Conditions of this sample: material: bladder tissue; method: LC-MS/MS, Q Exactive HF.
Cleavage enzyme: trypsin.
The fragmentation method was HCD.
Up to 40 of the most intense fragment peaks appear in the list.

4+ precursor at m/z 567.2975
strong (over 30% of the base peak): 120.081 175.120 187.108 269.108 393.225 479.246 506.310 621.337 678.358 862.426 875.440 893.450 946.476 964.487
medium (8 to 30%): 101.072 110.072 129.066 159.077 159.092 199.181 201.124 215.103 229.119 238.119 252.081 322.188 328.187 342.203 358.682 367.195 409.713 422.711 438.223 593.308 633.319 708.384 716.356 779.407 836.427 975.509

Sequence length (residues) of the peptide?
It contains 22 residues.

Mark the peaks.
175.12 [y1+] | 322.19 [y2+] | 393.23 [y3+] | 506.31 [y4+] | 621.34 [y5+] | 678.36 [y6+] | 779.41 [y7+] | 836.43 [y8+] | 893.45 [y9+] | 964.49 [y10+] | 269.11 [b2+] | 479.25 [b4+] | 633.32 [b6+] | 862.43 [b8+] | 975.51 [b9+] | 409.71 [y8-H2O++] | 875.44 [y9-H2O+] | 438.22 [y9-H2O++] | 946.48 [y10-H2O+] | 716.36 [b7-H2O+] | 358.68 [b7-H2O++] | 422.71 [b8-H2O++] | 593.31 [b11-H2O++] | 129.07 [int(AG)] | 159.08 [int(GT)] | 187.11 [int(DV-CO)] | 201.12 [int(LD-CO)] | 215.10 [int(DV)] | 229.12 [int(LD)] | 328.19 [int(LDV)] | 342.20 [int(LLD)] | 101.07 [Imm-Q] | 110.07 [Imm-H] | 120.08 [Imm-F]

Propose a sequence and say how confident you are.
MHPLPGTQLLDVAGGTGDIAFR (firm)

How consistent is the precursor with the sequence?
By calculation the m/z is 567.2967, which means an error of +1.5 ppm.

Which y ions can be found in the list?
y1, y2, y3, y4, y5, y6, y7, y8, y9 and y10.

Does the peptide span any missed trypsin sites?
There are none.